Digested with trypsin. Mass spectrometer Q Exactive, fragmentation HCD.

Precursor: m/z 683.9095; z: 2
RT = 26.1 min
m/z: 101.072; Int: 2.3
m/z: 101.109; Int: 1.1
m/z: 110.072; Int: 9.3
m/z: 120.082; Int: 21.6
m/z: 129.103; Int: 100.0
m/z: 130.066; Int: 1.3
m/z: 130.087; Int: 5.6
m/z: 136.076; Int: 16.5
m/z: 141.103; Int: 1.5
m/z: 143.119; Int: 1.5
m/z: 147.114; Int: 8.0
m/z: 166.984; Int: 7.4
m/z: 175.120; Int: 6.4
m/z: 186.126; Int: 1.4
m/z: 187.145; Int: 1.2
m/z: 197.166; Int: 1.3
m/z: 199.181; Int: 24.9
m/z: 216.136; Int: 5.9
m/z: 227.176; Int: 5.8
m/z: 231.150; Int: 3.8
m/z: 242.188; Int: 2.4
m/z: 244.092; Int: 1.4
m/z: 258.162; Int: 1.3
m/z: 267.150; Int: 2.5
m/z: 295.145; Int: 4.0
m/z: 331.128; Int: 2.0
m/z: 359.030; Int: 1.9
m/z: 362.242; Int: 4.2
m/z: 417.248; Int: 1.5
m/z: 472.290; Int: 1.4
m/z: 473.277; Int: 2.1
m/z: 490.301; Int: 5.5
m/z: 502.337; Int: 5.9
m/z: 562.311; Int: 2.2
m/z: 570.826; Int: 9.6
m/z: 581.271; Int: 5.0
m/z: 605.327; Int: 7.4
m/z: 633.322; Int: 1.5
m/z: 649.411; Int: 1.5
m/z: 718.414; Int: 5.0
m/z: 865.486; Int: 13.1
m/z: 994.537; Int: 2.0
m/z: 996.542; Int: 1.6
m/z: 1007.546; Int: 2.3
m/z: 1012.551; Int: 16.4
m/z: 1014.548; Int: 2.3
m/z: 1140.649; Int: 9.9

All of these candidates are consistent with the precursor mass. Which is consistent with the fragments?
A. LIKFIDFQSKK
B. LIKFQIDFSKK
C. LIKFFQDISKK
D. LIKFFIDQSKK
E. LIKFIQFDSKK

The answer is D.

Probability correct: 99%
Peaks accounted for: 129.103 y1-H2O | 199.181 a2 | 120.082 immonium F | 1012.551 y8 | 865.486 y7 | 1140.649 y9 | 570.826 y9²⁺ | 147.114 y1 | 605.327 y5 | 216.136 internal SK | 502.337 b4 | 227.176 b2 | 130.087 y1-NH3 | 490.301 y4 | 718.414 y6 | 362.242 y3 | 295.145 internal FF | 267.150 internal FF-CO | 242.188 internal IK | 101.072 immonium Q | 562.311 y9-NH3²⁺ | 473.277 y4-NH3 | 994.537 y8-H2O | 331.128 internal DQS | 649.411 b5 | 244.092 internal DQ | 472.290 y4-H2O | 101.109 immonium K